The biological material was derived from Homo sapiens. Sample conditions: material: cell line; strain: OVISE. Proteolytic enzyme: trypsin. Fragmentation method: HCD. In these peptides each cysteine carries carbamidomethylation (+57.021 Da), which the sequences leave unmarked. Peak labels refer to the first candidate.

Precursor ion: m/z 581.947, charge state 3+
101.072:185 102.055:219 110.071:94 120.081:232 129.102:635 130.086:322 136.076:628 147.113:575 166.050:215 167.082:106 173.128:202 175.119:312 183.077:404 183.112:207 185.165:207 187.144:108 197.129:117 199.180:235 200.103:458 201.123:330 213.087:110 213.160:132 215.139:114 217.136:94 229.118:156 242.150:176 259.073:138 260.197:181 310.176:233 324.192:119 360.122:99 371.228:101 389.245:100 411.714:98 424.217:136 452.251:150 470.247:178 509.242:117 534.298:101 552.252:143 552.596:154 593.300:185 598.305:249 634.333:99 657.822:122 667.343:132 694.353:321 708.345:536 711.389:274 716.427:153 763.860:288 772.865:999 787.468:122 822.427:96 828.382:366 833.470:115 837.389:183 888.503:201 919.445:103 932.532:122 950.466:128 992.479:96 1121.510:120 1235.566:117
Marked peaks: 101.072 = imm. Q, 102.055 = imm. E, 129.102 = y1-H2O, 130.086 = y1-NH3, 136.076 = imm. Y, 147.113 = y1, 183.077 = b2-NH3, 200.103 = b2, 310.176 = y2, 424.217 = y3, 593.300 = y9(2+), 657.822 = y10(2+), 708.345 = y11(2+), 763.860 = y12-H2O(2+), 772.865 = y12(2+), 828.382 = y13-NH3(2+)
ID: AQETEAERYLENYK
Est. probability: 99%
Chemical formula: C75H114N20O28
Theoretical neutral mass: 1742.8111 Da
Intensity explained: 46%
Bonds covered: 7 of 13
Source protein: Nesprin-2 (SYNE2, Q8WXH0)
Protein positions: 3349-3362
Species: Homo sapiens
Precursor neutral mass: 1742.819 Da